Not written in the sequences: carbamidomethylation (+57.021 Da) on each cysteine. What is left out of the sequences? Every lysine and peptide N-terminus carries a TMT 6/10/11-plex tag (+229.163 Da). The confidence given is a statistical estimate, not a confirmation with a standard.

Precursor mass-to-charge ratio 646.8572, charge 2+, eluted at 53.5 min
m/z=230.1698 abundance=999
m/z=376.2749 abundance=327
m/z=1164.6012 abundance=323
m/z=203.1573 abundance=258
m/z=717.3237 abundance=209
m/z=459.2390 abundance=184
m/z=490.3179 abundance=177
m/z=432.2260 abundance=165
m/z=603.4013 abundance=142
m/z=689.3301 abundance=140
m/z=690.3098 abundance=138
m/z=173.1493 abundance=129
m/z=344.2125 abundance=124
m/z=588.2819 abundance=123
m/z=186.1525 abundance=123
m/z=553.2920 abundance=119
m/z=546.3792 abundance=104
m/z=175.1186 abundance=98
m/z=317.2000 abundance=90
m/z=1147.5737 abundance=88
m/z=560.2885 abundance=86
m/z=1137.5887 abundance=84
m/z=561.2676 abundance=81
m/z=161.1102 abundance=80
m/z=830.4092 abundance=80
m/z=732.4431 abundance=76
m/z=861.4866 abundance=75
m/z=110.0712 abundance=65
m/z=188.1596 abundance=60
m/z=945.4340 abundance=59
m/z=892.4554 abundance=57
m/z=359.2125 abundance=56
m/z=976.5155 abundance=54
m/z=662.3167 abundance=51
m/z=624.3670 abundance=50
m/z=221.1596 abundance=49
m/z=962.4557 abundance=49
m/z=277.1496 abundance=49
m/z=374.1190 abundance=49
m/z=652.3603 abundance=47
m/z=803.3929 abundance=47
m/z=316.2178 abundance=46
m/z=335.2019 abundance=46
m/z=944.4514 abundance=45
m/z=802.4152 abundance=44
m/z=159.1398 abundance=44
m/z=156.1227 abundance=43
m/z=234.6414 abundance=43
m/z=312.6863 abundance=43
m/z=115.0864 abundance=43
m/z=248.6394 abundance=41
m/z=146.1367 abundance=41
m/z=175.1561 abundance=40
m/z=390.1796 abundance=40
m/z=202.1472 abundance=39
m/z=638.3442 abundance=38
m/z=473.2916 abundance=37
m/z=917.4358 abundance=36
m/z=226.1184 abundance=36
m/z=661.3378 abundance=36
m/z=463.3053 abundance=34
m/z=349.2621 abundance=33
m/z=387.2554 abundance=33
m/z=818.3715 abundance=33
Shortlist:
1. SDEELNK [moderate, 65%]
2. SDEENLK [very weak, 10%]
3. none of these [very weak, 25%]
These differ by one swap of neighbours.
Measured neutral mass: 1291.700 Da
Ion assignments (best match): 230.1698 whole tag | 376.2749 y1 | 490.3179 y2 | 432.2260 b2 | 603.4013 y3 | 690.3098 b4 | 317.2000 b1 | 561.2676 b3 | 732.4431 y4 | 861.4866 y5 | 976.5155 y6 | 662.3167 a4 | 374.1190 DEE internal | 803.3929 b5 | 638.3442 prec-NH3(2+) | 473.2916 y2-NH3 | 917.4358 b6

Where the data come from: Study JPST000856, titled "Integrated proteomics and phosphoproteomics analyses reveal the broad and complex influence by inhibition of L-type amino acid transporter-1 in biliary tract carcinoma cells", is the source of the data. Origin (species): Homo sapiens. Sample details: strain: KKU-055; material: biliary tract cancer cells; extract: whole proteome. Digested with trypsin. Tandem mass spectra were obtained on Q Exactive.